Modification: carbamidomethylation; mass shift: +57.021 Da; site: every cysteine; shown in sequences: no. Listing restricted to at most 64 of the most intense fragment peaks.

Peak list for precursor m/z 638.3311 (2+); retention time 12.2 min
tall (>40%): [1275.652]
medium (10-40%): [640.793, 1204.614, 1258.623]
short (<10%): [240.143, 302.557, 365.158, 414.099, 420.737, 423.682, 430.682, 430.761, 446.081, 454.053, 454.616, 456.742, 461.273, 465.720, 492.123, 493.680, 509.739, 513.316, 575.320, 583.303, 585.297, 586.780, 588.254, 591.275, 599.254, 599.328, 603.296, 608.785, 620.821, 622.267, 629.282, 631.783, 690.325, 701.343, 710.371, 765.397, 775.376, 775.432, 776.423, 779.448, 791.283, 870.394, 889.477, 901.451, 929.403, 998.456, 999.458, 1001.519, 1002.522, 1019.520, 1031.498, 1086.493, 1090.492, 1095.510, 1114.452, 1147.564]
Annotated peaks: 461.273 -> y4 | 575.320 -> y5 | 775.432 -> y7 | 889.477 -> y8 | 1147.564 -> y10 | 701.343 -> b6 | 998.456 -> b9-H2O | 1275.652 -> prec
Candidate: KEENSINNSLK - good
Elemental formula: C52H90N16O21
Intensity explained: 44%
Cleavages seen: 5 of 10
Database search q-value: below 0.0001
Residues whose order the peaks leave open: S5-I6, N8-K11

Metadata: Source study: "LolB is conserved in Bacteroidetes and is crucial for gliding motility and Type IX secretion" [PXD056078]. The sample comes from Flavobacterium johnsoniae. Peptides were generated by digestion with trypsin. Acquisition was done on timsTOF Pro.